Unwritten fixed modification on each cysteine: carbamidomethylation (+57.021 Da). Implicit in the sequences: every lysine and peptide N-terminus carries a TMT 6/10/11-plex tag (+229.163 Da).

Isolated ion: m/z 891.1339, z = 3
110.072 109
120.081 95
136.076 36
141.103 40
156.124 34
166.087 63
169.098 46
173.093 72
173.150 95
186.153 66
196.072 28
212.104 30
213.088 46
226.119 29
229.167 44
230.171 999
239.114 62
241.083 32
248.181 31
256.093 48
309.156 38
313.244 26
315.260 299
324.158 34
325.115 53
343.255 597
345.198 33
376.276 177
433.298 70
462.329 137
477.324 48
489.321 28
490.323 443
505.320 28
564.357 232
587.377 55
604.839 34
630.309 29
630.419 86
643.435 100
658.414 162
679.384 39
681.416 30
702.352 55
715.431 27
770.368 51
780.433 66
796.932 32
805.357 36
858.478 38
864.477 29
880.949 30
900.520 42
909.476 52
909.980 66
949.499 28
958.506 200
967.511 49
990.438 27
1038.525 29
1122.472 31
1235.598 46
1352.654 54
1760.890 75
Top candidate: LFPAPPEKS[+79.9663]QEETDSTK
P(correct): 0.99
Modifications: phosphorylation on S9; Elemental formula: C107[13C]12H191N23[15N]3O40P; Calculated mass: 2670.3762 Da; Mass error: +1.4 ppm; Intensity explained: 69%; Backbone bonds with an ion: 11 of 16; Protein: Secretogranin-3 (Scg3, P47867); Residues: 357-373; Protein's organism: Mus musculus; Neutral mass: 2670.380 Da; Order not shown by the fragments: P5-Q10
Fragment assignments: 120.081 -> imm F; 141.103 -> internal PA-CO; 169.098 -> internal PA; 230.171 -> tag ion; 315.260 -> a1+; 324.158 -> internal PPE; 343.255 -> b1+; 376.276 -> y1+; 462.329 -> a2+; 477.324 -> y2+; 490.323 -> b2+; 564.357 -> y3+; 587.377 -> b3+; 630.419 -> a4+; 658.414 -> b4+; 679.384 -> y4+; 681.416 -> internal PPEK; 780.433 -> y5+; 796.932 -> y10-H3PO4++; 858.478 -> parent-H3PO4+++; 909.476 -> y6+; 909.980 -> y12-H3PO4++; 958.506 -> y13-H3PO4++; 1038.525 -> y7+; 1235.598 -> y9-H3PO4+

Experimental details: The sample analysed here came from Mus musculus. Recorded for this sample: strain: C57BL/6J; material: pancreatic islets.